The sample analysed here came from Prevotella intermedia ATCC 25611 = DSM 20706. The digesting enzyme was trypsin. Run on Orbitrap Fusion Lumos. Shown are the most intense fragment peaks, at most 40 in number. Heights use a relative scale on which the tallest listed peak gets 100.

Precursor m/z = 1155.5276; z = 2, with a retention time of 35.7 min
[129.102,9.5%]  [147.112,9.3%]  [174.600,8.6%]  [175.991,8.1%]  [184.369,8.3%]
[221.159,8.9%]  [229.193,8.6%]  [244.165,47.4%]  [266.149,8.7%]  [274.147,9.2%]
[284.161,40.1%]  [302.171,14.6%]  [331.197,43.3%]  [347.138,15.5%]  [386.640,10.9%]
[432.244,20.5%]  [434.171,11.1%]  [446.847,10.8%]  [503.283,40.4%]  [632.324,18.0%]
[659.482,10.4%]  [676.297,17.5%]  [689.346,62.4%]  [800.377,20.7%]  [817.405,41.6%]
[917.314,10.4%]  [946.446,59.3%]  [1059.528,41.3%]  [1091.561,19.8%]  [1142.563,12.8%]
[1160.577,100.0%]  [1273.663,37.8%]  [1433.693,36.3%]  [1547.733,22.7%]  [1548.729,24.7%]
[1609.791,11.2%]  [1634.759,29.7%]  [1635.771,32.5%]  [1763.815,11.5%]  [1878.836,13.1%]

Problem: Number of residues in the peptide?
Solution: The peptide has 21 residues.

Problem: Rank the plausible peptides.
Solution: LSTMNESNC(+57.02)ITLEQGEATSPK [99%]

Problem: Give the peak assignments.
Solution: 147.112 y(1); 244.165 y(2); 331.197 y(3); 432.244 y(4); 503.283 y(5); 632.324 y(6); 689.346 y(7); 817.405 y(8); 946.446 y(9); 1059.528 y(10); 1160.577 y(11); 1273.663 y(12); 1433.693 y(13); 1547.733 y(14); 1634.759 y(15); 1763.815 y(16); 302.171 b(3); 676.297 b(6); 129.102 y(1)-H2O; 800.377 y(8)-NH3; 1142.563 y(11)-H2O; 284.161 b(3)-H2O; 347.138 TMN internal; 434.171 STMN internal; 1548.729 y(14) M+1; 1635.771 y(15) M+1

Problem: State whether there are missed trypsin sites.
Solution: No site was missed.

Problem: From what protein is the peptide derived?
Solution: Uncharacterized protein (CUC04_06410, A0A2G9IH31), residues 965 to 985 (not unique: other genes encoding it, 4).

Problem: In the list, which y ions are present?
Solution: y1, y2, y3, y4, y5, y6, y7, y8, y9, y10, y11, y12, y13, y14, y15 and y16.

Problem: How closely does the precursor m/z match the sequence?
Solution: m/z calculated: 1155.5330. Resulting error: -4.7 ppm.